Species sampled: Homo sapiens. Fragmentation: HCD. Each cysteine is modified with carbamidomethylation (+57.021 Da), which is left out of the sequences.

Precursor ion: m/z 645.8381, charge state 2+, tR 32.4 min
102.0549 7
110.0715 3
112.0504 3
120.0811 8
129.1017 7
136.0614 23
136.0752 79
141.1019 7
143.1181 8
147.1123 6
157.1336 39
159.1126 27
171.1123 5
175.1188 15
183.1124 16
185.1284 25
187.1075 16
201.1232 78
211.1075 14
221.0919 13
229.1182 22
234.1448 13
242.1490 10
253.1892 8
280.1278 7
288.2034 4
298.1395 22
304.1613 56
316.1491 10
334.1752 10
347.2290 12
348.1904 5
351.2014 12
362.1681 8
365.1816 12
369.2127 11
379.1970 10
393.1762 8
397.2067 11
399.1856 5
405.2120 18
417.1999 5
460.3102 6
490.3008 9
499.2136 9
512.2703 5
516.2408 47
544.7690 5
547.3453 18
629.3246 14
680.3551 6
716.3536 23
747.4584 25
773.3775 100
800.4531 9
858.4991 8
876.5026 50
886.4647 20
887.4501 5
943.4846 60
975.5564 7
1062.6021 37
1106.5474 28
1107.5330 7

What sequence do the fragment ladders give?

The neutral mass of the precursor (m/z 645.8381, 2+) is 1289.662 Da.

y ladder as read from the C-terminus, with water plus a proton (19.018) as the base:
y1 175.1188: +156.1010 = R
y2 304.1613: +129.0425 = E
y4 516.2408: +212.0795 = a gap that fits D + P (order open)
y5 629.3246: +113.0838 = L/I
y6 716.3536: +87.0290 = S
y7 773.3775: +57.0239 = G
y8 886.4647: +113.0872 = L/I
y9 943.4846: +57.0199 = G
y10 1106.5474: +163.0628 = Y
Last y ion to whole peptide (MH+): 184.12 = a gap that fits A + L/I (order open)

b series | from N-terminus | start H+ (1.007):
b2 185.1284: +184.1211 = a gap that fits A + L/I (order open)
b3 348.1904: +163.0620 = Y
b4 405.2120: +57.0216 = G

What the steps support is <184.1211>YGLGSL<212.0795>ER; they leave the rest open. Mass does not tell L from I, so L stands for either.

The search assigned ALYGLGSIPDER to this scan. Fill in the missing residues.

184.1211 = AL (calculated 184.121)
212.0795 = PD (calculated 212.080)
The peptide's calculated mass is 1289.662 Da.

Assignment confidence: 99%
Fragment assignments:
m/z 773.3775: y7
m/z 136.0752: immonium Y
m/z 201.1232: int(SI)
m/z 943.4846: y9
m/z 304.1613: y2
m/z 516.2408: y4
m/z 157.1336: a2
m/z 1106.5474: y10
m/z 185.1284: b2
m/z 716.3536: y6
m/z 886.4647: y8
m/z 405.2120: b4
m/z 183.1124: int(SI-H2O)
m/z 175.1188: y1
m/z 629.3246: y5
m/z 221.0919: int(YG)
m/z 334.1752: int(LYG)
m/z 499.2136: y4-NH3
m/z 143.1181: int(GL-CO)
m/z 102.0549: immonium E
m/z 348.1904: b3
m/z 171.1123: int(GL)
m/z 544.7690: y10-H2O^2
Probably mixed in: EVSVETVSILSK, 2+, precursor 645.86. Ions: y1 147.1123, b2 229.1182, y2 234.1448, b3 316.1491, y3 347.2290, y4 460.3102, y5 547.3453, y7 747.4584, y8 876.5026, y10 1062.6021